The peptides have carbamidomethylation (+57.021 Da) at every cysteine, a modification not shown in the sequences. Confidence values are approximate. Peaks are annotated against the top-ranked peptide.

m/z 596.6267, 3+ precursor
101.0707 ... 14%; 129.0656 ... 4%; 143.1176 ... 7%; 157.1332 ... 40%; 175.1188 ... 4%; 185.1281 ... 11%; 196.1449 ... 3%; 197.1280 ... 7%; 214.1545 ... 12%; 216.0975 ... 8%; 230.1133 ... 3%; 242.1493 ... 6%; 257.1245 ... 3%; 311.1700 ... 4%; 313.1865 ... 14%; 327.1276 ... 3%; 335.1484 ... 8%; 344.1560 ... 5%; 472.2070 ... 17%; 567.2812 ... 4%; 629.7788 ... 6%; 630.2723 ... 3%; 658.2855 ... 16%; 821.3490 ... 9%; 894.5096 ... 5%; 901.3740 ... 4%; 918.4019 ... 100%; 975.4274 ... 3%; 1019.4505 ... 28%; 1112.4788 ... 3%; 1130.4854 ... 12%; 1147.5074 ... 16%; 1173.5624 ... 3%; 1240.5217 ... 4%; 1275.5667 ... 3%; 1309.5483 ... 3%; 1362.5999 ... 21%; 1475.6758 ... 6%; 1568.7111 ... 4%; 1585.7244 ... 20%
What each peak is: 175.1188 -> y1 +R | 335.1484 -> y2 +C | 472.2070 -> y3 +H | 658.2855 -> y4 +W | 821.3490 -> y5 +Y | 918.4019 -> y6 +P | 1019.4505 -> y7 +T | 1147.5074 -> y8 +Q | 1275.5667 -> y9 +Q | 1362.5999 -> y10 +S | 1475.6758 -> y11 +I | 185.1281 -> b2 +AI | 313.1865 -> b3 +Q | 901.3740 -> y6-17 | 1130.4854 -> y8-17 | 629.7788 -> y9-17^2 | 1585.7244 -> y12-18 | 157.1332 -> a2 | 214.1545 -> int(IQ-28) | 216.0975 -> int(SQ) | 230.1133 -> int(QT) | 242.1493 -> int(IQ) | 257.1245 -> int(QQ) | 344.1560 -> int(SQQ) | 101.0707 -> Imm-Q
Assignment: AIQISQQTPYWHCR (confidence 99%)
Modifications: only the fixed ones
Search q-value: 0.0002
Observed mass: 1786.858 Da
Order not shown by the fragments: A1-I2

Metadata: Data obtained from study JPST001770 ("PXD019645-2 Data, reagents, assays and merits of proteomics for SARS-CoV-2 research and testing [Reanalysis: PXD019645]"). Digest: trypsin. What were the spectra measured on? Orbitrap Fusion Lumos.